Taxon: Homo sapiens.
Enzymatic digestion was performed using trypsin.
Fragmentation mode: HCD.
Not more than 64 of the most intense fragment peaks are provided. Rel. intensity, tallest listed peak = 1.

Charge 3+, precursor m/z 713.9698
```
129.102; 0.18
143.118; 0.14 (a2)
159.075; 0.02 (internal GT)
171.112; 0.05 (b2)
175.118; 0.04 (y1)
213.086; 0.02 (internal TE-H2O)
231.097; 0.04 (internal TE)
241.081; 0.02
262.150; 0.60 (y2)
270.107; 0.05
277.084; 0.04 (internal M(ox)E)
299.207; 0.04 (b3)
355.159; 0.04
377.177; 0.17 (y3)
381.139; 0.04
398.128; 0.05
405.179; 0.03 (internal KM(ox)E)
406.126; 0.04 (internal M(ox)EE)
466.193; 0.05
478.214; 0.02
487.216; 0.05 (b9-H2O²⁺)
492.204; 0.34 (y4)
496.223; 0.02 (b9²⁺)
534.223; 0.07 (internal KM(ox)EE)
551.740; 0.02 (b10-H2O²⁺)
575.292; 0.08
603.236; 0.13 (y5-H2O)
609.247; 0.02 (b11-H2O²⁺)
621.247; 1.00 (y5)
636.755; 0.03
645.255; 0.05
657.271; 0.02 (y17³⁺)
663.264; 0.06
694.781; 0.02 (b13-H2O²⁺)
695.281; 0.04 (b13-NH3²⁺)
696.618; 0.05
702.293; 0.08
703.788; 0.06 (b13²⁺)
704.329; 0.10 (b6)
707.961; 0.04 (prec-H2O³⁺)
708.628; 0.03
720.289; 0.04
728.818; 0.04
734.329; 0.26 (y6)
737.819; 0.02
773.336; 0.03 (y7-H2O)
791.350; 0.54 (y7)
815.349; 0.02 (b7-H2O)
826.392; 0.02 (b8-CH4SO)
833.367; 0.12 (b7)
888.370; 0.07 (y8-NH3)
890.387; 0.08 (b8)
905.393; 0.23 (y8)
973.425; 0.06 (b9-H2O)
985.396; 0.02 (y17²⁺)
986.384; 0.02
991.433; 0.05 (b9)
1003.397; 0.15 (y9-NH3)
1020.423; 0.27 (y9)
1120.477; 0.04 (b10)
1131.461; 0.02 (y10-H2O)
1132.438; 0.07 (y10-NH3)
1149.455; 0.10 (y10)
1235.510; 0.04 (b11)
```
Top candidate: GLKM(ox)EEEGTEDNGLEDDSR, 99%
Modified residues: oxidation on M4; Formula: C83H134N24O40S; Precursor mass error: -1.6 ppm; Explained intensity: 85%; Order not fixed by the main ion series: G1-L2, M4-E6